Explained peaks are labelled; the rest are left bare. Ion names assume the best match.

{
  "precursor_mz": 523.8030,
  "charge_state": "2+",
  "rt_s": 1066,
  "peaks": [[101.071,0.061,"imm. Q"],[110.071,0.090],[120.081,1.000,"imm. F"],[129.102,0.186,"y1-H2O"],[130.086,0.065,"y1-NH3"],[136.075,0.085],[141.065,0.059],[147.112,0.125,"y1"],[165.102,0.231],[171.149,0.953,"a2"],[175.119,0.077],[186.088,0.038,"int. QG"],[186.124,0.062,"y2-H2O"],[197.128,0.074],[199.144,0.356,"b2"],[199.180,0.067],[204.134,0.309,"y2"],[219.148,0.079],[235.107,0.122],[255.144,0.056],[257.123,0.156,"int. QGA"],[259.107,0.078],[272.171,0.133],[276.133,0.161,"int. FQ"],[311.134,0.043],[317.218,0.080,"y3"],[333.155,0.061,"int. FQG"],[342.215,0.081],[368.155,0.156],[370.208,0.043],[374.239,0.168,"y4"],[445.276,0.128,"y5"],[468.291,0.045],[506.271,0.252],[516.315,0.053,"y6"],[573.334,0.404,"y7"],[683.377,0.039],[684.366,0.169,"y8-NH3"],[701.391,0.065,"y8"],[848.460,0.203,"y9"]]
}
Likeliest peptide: VVFQGAAGIGK (prob. 99%)
Modified residues: none | Calculated mass: 1045.5920 Da | Intensity explained: 73% | Bonds covered: 9 of 10 | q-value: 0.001 | From protein: NACHT, LRR and PYD domains-containing protein 3 (Nlrp3, Q8R4B8) | Observed mass: 1045.591 Da | Termini: one end was not made by the enzyme | Stretches of unproven order: none

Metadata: Species of origin: Mus musculus. The enzyme used for digestion was trypsin. These are HCD spectra acquired on Q Exactive HF.